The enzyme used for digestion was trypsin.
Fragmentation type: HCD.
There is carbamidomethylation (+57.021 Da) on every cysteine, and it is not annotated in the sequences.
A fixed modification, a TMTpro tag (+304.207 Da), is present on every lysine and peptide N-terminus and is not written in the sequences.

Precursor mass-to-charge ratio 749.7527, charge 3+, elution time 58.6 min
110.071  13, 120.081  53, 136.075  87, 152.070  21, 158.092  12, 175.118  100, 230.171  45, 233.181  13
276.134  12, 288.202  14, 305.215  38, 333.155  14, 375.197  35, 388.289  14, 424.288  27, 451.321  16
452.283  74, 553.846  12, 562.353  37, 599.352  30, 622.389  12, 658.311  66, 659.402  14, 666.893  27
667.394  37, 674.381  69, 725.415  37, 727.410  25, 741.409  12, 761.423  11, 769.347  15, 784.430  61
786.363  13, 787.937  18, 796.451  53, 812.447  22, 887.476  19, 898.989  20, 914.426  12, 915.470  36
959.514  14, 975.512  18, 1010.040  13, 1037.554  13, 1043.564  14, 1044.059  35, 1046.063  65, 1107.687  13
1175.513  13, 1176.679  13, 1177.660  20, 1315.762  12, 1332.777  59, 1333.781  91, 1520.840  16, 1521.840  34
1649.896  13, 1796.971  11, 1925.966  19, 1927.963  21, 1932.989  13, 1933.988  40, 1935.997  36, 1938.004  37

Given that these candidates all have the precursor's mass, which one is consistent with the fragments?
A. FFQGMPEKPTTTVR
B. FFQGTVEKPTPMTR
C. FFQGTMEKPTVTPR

Candidate A.

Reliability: high, 99%
Peak annotations: 175.118 (y1); 1333.781 (y9 iso1); 452.283 (b1); 674.381 (y6); 784.430 (b4); 1332.777 (y9); 120.081 (F immonium); 305.215 (tag ion); 667.394 (y9^2 iso1); 915.470 (b5); 599.352 (b2); 666.893 (y9^2); 424.288 (a1); 727.410 (b3); 887.476 (a5); 1520.840 (y11); 333.155 (internal FQG); 659.402 (internal PEK); 553.846 (y7^2); 158.092 (y1-17); 1315.762 (y9-17)